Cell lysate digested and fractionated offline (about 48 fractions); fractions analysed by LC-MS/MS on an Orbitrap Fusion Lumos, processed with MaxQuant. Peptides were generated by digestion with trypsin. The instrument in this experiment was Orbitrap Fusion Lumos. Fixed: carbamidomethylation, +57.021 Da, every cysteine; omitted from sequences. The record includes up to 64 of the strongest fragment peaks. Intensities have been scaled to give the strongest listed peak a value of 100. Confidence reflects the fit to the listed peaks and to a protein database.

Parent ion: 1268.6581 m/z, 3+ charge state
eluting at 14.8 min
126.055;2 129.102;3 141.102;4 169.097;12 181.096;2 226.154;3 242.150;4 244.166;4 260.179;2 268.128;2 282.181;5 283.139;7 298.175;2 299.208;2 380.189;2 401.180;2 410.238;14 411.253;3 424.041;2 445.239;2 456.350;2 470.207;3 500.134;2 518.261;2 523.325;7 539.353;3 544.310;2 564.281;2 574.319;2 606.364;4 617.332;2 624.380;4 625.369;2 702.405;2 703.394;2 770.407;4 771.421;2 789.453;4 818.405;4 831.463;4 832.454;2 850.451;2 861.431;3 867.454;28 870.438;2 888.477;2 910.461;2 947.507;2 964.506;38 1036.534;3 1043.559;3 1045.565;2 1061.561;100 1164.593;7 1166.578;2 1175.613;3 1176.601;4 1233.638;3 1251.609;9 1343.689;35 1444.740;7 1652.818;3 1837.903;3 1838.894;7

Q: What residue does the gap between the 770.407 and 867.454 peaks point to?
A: Measured gap 97.047 versus residue mass 97.053: a match to proline (P).

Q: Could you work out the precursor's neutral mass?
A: Multiplying (m/z − 1.00728) by 3 gives a neutral mass of 3802.952 Da.

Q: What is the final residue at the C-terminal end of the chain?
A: K = lysine.

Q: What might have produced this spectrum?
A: KPSLLYEGFESPTMASVPALQLTPANPPPPEVSNPK
Conf.: 99%

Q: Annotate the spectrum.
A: 1061.561 [y10]; 964.506 [y9]; 1343.689 [y13]; 867.454 [y8]; 410.238 [internal PALQ]; 169.097 [internal PA]; 1251.609 [b11]; 523.325 [internal PALQL]; 1164.593 [b10]; 283.139 [internal PAN]; 1444.740 [y14]; 282.181 [internal PAL]; 244.166 [y2]; 242.150 [internal LQ]; 831.463 [b7]; 141.102 [internal PA-CO]; 770.407 [y7]; 226.154 [b2]; 1175.613 [y11]; 129.102 [y1-H2O]; 539.353 [b5]; 1837.903 [b17]; 1043.559 [y10-H2O]; 702.405 [b6]; 574.319 [internal PSLLY]; 518.261 [internal PPPPE]; 380.189 [internal PANP]; 617.332 [internal PPPPEV]; 298.175 [internal PSL]; 544.310 [y5]; 445.239 [y4]; 888.477 [b8]; 910.461 [b17-H2O^2+]

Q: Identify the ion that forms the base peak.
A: m/z: 1061.561 | Ion: y10 | Description: the last 10 residues (PPPPEVSNPK), charge 1+

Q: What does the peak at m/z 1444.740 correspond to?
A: That's y14 at m/z 1444.740, in other words the last 14 residues (TPANPPPPEVSNPK), charge 1+.

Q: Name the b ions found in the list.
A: b2, b5, b6, b7, b8, b10, b11 and b17.

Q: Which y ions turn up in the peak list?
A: y2, y4, y5, y7, y8, y9, y10, y11, y13 and y14.